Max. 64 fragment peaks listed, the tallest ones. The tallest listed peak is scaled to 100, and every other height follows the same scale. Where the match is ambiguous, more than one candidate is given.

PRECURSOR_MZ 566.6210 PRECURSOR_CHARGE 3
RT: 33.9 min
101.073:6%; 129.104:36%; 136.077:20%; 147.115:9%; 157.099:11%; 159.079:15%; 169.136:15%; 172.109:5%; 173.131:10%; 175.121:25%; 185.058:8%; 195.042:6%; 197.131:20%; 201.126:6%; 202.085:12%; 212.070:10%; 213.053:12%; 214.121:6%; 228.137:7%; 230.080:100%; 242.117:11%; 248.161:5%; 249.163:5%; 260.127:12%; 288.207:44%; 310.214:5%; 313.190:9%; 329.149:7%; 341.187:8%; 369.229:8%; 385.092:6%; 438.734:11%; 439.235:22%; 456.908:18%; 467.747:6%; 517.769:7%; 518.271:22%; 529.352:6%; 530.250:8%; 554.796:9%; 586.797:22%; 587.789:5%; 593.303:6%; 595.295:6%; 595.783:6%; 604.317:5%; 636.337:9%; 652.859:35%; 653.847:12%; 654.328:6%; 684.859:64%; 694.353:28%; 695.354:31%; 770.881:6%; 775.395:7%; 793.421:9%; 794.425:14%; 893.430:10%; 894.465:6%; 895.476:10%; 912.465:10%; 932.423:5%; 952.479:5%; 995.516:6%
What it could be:
#1 DNVPVIM[+15.9949]HDEKLDR selected as M+1 | probable
Mods: oxidation on M7
Elemental formula: C71H117N21O25S
Monoisotopic mass: 1695.8250 Da
Matched peaks: 230.080 (b2), 684.859 (y11^2), 652.859 (y11-CH4SO^2), 695.354 (b12-H2O^2), 175.121 (y1), 586.797 (y9^2), 456.908 (y11^3), 202.085 (a2), 213.053 (b2-NH3), 912.465 (y7), 212.070 (b2-H2O), 636.337 (y10^2), 554.796 (y9-CH4SO^2), 530.250 (y8^2), 329.149 (b3), 310.214 (PVI internal)

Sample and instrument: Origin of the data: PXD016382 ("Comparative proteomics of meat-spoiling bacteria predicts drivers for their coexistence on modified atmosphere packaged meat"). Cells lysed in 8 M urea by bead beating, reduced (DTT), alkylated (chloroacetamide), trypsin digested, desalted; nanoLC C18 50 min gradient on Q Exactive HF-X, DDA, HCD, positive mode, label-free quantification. The sample: material: bacterial cells; medium: meat simulation medium; time: exponential growth phase. Proteins were cut into peptides with trypsin. Instrument: Q Exactive HF-X, HCD.